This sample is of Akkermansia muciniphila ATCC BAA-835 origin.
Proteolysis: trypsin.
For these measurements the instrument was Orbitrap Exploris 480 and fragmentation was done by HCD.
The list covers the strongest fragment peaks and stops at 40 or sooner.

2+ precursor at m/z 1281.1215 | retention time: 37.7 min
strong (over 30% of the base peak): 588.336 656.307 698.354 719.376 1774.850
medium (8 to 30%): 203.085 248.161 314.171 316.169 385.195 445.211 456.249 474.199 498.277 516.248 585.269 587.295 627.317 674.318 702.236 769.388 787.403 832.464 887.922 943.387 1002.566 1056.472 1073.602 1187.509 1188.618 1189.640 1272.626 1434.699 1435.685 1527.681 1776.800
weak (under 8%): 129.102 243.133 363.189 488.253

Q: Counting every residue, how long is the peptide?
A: Number of residues: 24.

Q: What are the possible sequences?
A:
1. AMLEAASLPQDMDDAGLLMPKDTK (prob. 0.99)

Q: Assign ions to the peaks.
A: {"y1-18": 129.10, "b2": 203.09, "internal LE": 243.13, "y2": 248.16, "internal LEA": 314.17, "b3": 316.17, "y3": 363.19, "b4": 445.21, "a5": 488.25, "b5": 516.25, "y5": 588.34, "b7-18": 656.31, "b7": 674.32, "internal PQDMDD": 702.24, "y6": 719.38, "b8-18": 769.39, "b8": 787.40, "y7": 832.46, "y16^2": 887.92, "y9": 1002.57, "y10": 1073.60, "y13": 1434.70, "y16": 1774.85}